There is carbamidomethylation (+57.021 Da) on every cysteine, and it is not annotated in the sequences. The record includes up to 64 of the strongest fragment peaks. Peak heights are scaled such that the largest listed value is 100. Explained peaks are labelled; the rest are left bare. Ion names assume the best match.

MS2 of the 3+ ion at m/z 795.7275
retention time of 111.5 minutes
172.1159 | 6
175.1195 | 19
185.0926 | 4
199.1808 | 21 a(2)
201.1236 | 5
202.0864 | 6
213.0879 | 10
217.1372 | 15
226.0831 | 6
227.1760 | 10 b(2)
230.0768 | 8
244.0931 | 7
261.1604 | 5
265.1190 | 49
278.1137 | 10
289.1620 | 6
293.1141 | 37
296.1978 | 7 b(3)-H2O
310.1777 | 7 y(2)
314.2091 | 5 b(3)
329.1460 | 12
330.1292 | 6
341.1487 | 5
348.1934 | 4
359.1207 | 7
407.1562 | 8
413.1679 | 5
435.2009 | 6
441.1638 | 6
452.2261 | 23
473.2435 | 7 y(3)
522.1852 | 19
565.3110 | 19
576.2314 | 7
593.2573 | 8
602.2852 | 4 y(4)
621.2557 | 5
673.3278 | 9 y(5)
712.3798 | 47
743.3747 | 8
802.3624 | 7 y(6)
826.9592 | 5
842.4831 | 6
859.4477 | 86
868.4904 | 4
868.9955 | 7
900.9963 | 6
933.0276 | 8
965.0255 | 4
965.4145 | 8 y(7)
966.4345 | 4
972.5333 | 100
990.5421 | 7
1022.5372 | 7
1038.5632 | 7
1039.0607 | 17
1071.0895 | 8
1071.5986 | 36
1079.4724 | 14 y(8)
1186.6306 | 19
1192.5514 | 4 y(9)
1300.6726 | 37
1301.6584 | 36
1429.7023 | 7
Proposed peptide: ILSLFYNVNEINYEAEYYK 90%
Mods: none | Formula: C113H161N23O34 | Calculated monoisotopic mass: 2384.1576 Da | Explained intensity: 11% | Cleavages seen: 10 of 18 | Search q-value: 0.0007 | Protein's organism: Bombyx mori | Order not shown by the fragments: L4-E10, Y18-K19

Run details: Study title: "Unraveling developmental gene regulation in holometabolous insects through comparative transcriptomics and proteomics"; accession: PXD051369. Source organism: Bombyx mori. Sample conditions: material: whole animal; time: pupa, day 3 post-pupation; stage: pupa. Proteolysis: trypsin. MS/MS on Orbitrap Exploris 480, fragmentation by HCD.